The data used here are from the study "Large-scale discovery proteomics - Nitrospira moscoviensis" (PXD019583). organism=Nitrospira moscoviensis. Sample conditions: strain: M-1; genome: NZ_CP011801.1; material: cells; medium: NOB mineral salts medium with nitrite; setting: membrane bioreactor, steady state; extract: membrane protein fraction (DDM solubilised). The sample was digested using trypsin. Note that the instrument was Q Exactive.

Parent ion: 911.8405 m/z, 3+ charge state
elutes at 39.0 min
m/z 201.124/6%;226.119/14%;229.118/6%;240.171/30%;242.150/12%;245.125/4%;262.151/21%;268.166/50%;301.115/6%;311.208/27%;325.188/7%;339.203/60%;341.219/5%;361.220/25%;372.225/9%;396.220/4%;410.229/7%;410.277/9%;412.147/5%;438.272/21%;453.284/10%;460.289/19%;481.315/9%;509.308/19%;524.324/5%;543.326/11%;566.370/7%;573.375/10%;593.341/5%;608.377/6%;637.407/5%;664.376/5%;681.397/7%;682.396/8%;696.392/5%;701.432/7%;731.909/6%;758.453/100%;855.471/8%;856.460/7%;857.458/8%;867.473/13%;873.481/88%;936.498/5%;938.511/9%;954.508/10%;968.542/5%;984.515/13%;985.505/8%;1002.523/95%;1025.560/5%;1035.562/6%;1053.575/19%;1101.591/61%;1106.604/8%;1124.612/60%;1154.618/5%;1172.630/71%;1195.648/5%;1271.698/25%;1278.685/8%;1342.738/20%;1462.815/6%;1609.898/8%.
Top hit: GPLGKLDWSVAPGIAVAVEN(+0.98)GQIVVSR, near certain, 99%
Modified residues: deamidation on N20
Elemental formula: C123H201N33O37
Calculated mass: 2732.4861 Da
Matched intensity: 87%
Backbone bonds with an ion: 22 of 26
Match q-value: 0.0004
Protein's organism: Nitrospira moscoviensis
Observed mass: 2732.500 Da
Order not shown by the fragments: G1-L3, P12-G13, S26-R27
Assigned peaks:
ion	m/z
int(LD-CO)	201.12
int(APG)	226.12
int(LD)	229.12
a3	240.17
int(QI)	242.15
y2-NH3	245.13
y2	262.15
b3	268.17
int(N(+0.98)GQ)	301.12
b4	325.19
int(APGI)	339.20
int(QIV)	341.22
y3	361.22
int(PGIAV)	438.27
b5	453.28
y4	460.29
int(PGIAVA)	509.31
b6	566.37
y5	573.38
b7	681.40
b14++	696.39
y6	701.43
b15++	731.91
y7	758.45
y8-H2O	855.47
y8-NH3	856.46
b8	867.47
y8	873.48
b9-H2O	936.50
b9	954.51
y9-H2O	984.52
y9-NH3	985.51
y9	1002.52
b10-H2O	1035.56
b10	1053.58
y10	1101.59
b11-H2O	1106.60
b11	1124.61
y11-H2O	1154.62
y11	1172.63
y12	1271.70
b13	1278.69
y13	1342.74
b15	1462.82
y16	1609.90